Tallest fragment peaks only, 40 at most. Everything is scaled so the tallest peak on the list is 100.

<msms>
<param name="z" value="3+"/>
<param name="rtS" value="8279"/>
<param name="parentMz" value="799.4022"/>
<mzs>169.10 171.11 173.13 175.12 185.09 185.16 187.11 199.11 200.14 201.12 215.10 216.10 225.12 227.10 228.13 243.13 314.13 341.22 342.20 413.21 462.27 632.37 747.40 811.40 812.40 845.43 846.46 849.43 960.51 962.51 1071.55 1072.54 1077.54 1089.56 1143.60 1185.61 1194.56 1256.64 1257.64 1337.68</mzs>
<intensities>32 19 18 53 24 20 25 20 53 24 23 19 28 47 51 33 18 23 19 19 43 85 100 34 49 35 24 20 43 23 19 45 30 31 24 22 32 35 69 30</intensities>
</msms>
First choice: SAAPEPTGPSIEGLENVDGLSVTR
Conf.: strong
Other candidates: none
Modifications: none
Molecular formula: C101H166N28O39
Monoisotopic mass: 2395.1867 Da
Cleavages seen: 8 of 23
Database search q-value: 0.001
Species: Caenorhabditis elegans
Measured neutral mass: 2395.185 Da
Specificity: one end was not made by the enzyme
Residues the ladder does not order: S1-G13, G19-L20, S21-T23
Fragment annotation: [(175.12, "y1"), (462.27, "y4"), (632.37, "y6"), (747.40, "y7"), (846.46, "y8"), (960.51, "y9"), (1071.55, "y10-18"), (1089.56, "y10"), (1185.61, "y11-17"), (1194.56, "b13")]

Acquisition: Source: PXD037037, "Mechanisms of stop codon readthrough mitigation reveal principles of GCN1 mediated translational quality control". Species in the dataset: Caenorhabditis elegans and Homo sapiens. Cleavage enzyme: trypsin. Run on Q Exactive HF, fragmented with HCD.